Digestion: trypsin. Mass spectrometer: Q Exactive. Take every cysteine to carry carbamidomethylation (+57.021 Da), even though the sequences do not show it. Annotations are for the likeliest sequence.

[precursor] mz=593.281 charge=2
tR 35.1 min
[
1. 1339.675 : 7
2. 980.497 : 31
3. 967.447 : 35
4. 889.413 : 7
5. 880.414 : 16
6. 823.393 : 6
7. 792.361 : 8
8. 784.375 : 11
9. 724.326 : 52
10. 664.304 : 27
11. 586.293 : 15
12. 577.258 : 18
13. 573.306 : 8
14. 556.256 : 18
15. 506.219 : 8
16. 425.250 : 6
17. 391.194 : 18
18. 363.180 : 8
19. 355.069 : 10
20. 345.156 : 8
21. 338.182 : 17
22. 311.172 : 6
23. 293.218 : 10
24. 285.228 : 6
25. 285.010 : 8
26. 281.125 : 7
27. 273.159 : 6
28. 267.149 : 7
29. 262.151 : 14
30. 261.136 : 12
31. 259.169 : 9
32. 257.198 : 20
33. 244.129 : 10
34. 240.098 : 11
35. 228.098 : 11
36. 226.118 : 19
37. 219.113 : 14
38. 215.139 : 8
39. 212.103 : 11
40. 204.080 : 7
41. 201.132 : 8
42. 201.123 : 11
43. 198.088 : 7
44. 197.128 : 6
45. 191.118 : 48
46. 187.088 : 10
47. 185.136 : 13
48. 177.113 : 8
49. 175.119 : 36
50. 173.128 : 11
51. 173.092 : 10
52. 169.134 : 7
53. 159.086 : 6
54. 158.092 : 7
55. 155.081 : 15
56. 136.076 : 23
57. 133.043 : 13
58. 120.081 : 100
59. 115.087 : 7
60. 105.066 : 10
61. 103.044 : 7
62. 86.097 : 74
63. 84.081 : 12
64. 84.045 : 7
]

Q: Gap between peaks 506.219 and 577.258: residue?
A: It works out to 71.039, which fits alanine (A) (residue mass 71.037).

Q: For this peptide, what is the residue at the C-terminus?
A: Arginine [R].

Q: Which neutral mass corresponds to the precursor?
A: 1184.547 Da. Working: subtract the proton mass 1.00728 from the m/z, then multiply by 2.

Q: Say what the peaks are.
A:
120.081 → immonium F
724.326 → y6
191.118 → a2
175.119 → y1
967.447 → y9
226.118 → int. SGV-H2O
577.258 → y5
391.194 → y3
880.414 → y8
219.113 → b2
262.151 → y2
244.129 → int. SGV
506.219 → y4
345.156 → b4-H2O
158.092 → y1-NH3
84.045 → immonium E-H2O
823.393 → y7

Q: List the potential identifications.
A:
1) AFSGVFADESR, confident

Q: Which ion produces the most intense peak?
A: The signal at m/z 120.081 is annotated immonium F: the immonium ion of phenylalanine.